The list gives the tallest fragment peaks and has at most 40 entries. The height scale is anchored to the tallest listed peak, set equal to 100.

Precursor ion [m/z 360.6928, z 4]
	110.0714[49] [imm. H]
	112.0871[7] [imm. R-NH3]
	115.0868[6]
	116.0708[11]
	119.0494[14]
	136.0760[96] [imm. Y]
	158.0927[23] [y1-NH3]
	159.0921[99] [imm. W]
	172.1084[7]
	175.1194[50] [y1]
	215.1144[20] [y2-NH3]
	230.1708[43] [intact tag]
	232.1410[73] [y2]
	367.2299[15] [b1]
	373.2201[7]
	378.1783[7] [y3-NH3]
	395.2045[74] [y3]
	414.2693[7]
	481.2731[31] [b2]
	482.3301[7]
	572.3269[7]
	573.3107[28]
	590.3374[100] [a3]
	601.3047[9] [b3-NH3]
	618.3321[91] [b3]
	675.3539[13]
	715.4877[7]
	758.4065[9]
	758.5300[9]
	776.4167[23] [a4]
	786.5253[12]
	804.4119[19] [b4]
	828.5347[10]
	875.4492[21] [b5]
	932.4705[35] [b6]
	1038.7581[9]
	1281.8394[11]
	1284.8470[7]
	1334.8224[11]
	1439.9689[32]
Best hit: (+229.16)-HNHWAGLYGR, secure
Modified residues: a TMT 6/10/11-plex tag on the N-terminus; Calculated mass: 1438.7421 Da; Intensity explained: 80%; Bonds covered: 9 of 9; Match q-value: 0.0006; Taxon: Homo sapiens; Measured neutral mass: 1438.742 Da; Residues the ladder does not order: none

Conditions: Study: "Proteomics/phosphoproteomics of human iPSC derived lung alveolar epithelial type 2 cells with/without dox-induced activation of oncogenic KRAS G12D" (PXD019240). Organism: Homo sapiens. The sample: strain: iPSC line with NKX2-1 GFP and SFTPC tdTomato reporters; material: iPSC-derived alveolar epithelial type 2 cells; genotype: doxycycline-inducible KRAS G12D in AAVS1; extract: whole proteome; tmt mix: doxycycline vs vehicle. Proteolysis: trypsin. MS instrument: Q Exactive HF-X. Charge deconvolution was applied to those fragments whose charge was readable.